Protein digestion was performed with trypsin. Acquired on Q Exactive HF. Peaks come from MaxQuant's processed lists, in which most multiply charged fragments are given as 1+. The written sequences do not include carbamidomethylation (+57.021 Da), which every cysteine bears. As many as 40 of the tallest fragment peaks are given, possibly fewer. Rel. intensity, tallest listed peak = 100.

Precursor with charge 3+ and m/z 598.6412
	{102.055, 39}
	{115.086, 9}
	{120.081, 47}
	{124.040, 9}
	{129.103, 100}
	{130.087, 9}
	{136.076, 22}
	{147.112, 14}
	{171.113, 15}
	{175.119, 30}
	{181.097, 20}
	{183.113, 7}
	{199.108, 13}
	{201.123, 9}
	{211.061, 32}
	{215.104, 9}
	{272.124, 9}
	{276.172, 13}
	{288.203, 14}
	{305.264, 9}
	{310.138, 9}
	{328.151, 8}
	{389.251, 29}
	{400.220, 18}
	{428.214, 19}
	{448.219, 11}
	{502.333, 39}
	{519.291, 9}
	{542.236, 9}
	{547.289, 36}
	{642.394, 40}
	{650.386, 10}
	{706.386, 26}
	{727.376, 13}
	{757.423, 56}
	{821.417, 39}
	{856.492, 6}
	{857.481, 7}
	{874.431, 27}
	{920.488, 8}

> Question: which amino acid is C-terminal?
R, arginine.

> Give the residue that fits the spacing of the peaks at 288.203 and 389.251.
For a gap of 101.048, the match is threonine (T), with residue mass 101.048.

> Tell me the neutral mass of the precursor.
It comes to 1792.902 Da, via (m/z − 1.00728) × 3.

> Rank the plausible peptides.
FKGDVPTEVDGM[Oxidation]LTLR
Assignment confidence: very high

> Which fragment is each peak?
175.119	y1
288.203	y2
389.251	y3
502.333	y4
706.386	y6
821.417	y7
920.488	y8
276.172	b2
448.219	b4
547.289	b5
874.431	b8
642.394	y6-64
757.423	y7-64
856.492	y8-64
727.376	b7-18
519.291	a5
272.124	internal GDV
310.138	internal PTE-18
328.151	internal PTE
400.220	internal KGDV
102.055	immonium E
120.081	immonium F

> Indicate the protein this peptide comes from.
Polyisoprenoid-binding protein (H16_A3121, Q0K725), residues 116 to 131.

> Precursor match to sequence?
The calculated value is m/z 598.6416, and the resulting error is -0.6 ppm.

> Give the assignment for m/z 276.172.
The peak at m/z 276.172 is the ion b2, which here means the first 2 residues (FK), charge 1+.